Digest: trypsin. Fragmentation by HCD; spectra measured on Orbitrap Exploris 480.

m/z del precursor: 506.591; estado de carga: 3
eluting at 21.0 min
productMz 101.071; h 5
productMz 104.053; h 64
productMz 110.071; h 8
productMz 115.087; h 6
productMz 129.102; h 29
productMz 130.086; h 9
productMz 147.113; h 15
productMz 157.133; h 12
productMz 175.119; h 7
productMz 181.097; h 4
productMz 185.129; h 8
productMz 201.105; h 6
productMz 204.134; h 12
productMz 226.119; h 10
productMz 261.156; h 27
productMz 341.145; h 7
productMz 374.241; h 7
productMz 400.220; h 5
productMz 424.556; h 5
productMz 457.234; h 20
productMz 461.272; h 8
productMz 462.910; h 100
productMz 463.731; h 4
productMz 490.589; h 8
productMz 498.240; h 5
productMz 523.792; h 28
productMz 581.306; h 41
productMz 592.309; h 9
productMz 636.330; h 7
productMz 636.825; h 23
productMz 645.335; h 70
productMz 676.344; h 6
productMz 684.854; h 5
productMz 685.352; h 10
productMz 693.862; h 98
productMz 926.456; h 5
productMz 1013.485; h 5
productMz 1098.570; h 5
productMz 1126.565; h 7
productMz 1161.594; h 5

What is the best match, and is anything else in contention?
1) MPQDGRIQMSIGGK (very strong)

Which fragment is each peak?
101.071 imm Q, 104.053 imm M, 129.102 y1-H2O+, 130.086 y1-NH3+, 147.113 y1+, 201.105 a2+, 204.134 y2+, 226.119 int PQ, 261.156 y3+, 341.145 int PQD, 374.241 y4+, 461.272 y5+, 462.910 y13+++, 463.731 b8++, 523.792 y10++, 581.306 y11++, 592.309 y6+, 636.330 y12-H2O++, 636.825 y12-NH3++, 645.335 y12++, 684.854 y13-H2O++, 685.352 y13-NH3++, 693.862 y13++, 926.456 b8+